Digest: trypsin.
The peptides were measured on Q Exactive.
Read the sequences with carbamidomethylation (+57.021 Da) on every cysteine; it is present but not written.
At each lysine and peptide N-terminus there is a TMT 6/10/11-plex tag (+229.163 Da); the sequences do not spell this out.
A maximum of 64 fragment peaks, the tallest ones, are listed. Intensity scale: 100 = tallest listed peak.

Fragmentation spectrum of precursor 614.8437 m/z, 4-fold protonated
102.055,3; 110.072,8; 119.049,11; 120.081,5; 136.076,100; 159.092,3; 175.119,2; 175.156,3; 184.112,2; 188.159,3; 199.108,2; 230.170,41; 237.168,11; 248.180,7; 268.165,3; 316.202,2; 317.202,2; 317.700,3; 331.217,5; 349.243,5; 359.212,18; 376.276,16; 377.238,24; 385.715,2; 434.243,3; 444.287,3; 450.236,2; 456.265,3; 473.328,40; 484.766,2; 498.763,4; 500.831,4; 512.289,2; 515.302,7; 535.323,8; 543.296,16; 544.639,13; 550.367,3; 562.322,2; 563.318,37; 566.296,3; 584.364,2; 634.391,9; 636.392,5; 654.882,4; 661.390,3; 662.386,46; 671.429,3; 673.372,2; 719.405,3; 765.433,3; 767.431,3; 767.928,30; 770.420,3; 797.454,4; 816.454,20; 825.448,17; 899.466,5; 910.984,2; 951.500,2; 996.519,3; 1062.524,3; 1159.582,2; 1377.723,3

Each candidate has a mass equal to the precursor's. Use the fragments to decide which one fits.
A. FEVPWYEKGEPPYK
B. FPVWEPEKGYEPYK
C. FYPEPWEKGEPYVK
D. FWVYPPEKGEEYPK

Candidate D. Count the b and y ions that match: 4 for A, 5 for B, 3 for C and 17 for D.

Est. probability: 0.99
Matched peaks:
imm(E) 102.06
imm(F) 120.08
imm(Y) 136.08
imm(W) 159.09
tag ion 230.17
y2++ 237.17
a1+ 349.24
y1+ 376.28
b1+ 377.24
y2+ 473.33
y9+++ 512.29
a2+ 535.32
y10+++ 544.64
b2+ 563.32
int. PEK 584.36
a3+ 634.39
y3+ 636.39
y7++ 654.88
b3+ 662.39
int. EKGE 673.37
y8++ 719.41
y4+ 765.43
y9++ 767.93
int. PEKGE 770.42
a4+ 797.45
y10++ 816.45
b4+ 825.45
int. PEKGEE 899.47
b11++ 910.98
y6+ 951.50